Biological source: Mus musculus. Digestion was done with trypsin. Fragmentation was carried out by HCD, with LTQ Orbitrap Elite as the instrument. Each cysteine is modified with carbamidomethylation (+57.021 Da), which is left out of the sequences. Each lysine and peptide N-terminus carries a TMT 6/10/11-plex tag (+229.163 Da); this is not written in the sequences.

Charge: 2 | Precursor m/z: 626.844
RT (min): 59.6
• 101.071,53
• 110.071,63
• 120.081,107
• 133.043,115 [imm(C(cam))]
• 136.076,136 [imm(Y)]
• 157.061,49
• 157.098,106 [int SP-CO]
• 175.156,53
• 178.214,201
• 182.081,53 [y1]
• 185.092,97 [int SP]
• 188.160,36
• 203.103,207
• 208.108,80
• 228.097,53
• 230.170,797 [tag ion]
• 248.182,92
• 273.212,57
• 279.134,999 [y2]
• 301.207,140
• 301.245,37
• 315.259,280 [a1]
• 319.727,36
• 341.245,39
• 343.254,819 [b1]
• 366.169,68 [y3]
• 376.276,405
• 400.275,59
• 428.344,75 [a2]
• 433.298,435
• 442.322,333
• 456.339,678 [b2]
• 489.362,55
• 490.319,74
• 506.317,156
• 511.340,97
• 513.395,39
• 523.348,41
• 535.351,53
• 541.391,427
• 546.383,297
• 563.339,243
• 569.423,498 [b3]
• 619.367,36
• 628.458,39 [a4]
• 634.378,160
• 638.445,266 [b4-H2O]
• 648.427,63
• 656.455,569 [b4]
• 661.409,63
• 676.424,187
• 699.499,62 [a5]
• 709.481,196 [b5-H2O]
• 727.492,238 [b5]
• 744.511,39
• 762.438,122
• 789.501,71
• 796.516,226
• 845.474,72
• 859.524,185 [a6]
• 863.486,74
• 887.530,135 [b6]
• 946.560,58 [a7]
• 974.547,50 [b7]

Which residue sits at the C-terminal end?
Tyrosine (Y)

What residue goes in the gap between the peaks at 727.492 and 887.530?
Gap of 160.038 observed, consistent with residue mass 160.031 for cysteine (C) with carbamidomethylation.

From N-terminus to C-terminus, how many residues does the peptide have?
It contains 9 residues.

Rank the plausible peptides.
LILSACSPY (confidence 0.99)

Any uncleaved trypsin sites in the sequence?
There are none.

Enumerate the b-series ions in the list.
b1, b2, b3, b4, b5, b6 and b7.

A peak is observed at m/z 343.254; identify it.
m/z 343.254 corresponds to b1, i.e. the first residue (L), charge 1+.

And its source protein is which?
Kelch-like protein 41 (Klhl41, A2AUC9), residues 49 to 57.